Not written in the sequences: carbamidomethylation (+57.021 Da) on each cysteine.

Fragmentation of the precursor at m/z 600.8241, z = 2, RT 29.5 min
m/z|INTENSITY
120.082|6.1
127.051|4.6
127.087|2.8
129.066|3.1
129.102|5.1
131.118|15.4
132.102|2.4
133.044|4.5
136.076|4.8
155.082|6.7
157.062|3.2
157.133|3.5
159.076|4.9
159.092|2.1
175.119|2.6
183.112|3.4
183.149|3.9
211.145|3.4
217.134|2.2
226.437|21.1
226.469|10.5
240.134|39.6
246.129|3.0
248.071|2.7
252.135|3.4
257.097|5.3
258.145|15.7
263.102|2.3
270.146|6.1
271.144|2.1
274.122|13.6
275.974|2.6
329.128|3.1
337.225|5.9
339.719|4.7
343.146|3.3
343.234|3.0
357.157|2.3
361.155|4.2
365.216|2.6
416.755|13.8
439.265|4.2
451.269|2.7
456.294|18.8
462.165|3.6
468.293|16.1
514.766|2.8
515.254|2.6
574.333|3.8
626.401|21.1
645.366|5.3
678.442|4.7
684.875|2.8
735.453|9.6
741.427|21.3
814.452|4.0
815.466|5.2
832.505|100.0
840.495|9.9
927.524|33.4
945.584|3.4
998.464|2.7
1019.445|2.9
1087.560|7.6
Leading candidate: ICSVDGIPARL (prob. 99%)
Mods: only the fixed ones
Mass error: +0.3 ppm
Backbone bonds with an ion: 7 of 10
From protein: Ras-related protein R-Ras (RRAS, P10301)
Residues: 69-79
Organism: Homo sapiens
Stretches of unproven order: G6-I7, P8-R10
Assignments: 927.524 (y(9)) | 741.427 (y(7)) | 626.401 (y(6)) | 456.294 (y(4)) | 274.122 (b(2)) | 840.495 (y(8)) | 1087.560 (y(10)) | 133.044 (imm. C(cam)) | 439.265 (y(4)-17) | 361.155 (b(3)) | 462.165 (internal CSVD) | 343.146 (b(3)-18) | 246.129 (a(2)) | 132.102 (y(1))

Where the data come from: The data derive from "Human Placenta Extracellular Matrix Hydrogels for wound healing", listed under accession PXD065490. The sample analysed here came from Homo sapiens. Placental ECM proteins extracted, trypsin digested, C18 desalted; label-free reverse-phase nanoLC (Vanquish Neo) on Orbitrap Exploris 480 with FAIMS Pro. The sample: material: decellularized placental extracellular matrix. Digest: trypsin. Mass spectrometer: Orbitrap Exploris 480.